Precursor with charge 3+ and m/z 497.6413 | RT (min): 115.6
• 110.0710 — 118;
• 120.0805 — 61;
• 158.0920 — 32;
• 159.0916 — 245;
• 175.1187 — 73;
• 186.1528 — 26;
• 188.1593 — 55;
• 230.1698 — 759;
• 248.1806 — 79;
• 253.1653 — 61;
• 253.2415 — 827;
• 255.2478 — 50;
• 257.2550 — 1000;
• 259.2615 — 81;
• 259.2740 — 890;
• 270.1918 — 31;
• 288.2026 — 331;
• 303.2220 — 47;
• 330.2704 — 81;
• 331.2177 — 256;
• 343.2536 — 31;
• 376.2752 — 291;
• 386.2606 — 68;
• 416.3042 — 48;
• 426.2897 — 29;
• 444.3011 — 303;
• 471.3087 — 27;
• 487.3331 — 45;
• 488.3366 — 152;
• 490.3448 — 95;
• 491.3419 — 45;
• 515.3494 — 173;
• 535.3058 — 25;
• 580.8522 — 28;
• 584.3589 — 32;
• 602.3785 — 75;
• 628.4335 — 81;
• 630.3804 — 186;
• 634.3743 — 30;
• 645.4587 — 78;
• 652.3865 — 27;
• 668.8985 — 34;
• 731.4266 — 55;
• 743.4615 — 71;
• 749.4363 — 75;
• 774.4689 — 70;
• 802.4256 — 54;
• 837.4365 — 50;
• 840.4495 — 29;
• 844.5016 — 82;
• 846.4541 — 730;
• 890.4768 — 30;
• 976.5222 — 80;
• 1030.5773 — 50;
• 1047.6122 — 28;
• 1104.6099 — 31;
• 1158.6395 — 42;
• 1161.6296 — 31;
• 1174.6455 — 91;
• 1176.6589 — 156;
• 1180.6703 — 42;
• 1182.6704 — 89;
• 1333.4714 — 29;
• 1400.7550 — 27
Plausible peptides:
1. (tmt)-TLWTDLRK(tmt) - confident
PTMs: a TMT 6/10/11-plex tag on the N-terminus and a TMT 6/10/11-plex tag on K8; Monoisotopic mass: 1489.9022 Da; Intensity explained: 40%; Bond coverage: 6 of 7; Organism: Mytilus galloprovincialis; Precursor neutral mass: 1489.902 Da; Order taken from the database: L6-R7
Peak identities: 159.0916 = imm W; 230.1698 = cleaved tag; 303.2220 = a1+; 331.2177 = b1+; 376.2752 = y1+; 416.3042 = a2+; 426.2897 = b2-H2O+; 444.3011 = b2+; 515.3494 = y2-NH3+; 580.8522 = y7++; 628.4335 = y3-NH3+; 630.3804 = b3+; 645.4587 = y3+; 731.4266 = b4+; 743.4615 = y4-NH3+; 844.5016 = y5-NH3+; 846.4541 = b5+; 1030.5773 = y6-NH3+; 1047.6122 = y6+

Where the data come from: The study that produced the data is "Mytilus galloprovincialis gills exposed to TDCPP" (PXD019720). Source organism: Mytilus galloprovincialis. Conditions of this sample: run type: fraction series; material: gills; mixed conditions: control, solvent control (acetone) and TDCPP 10 µg/L at 7 and 28 days; extract: high pH reversed-phase peptide fraction; fraction: fraction 8. Proteins were proteolysed with trypsin. Tandem mass spectra were obtained on LTQ Orbitrap Elite.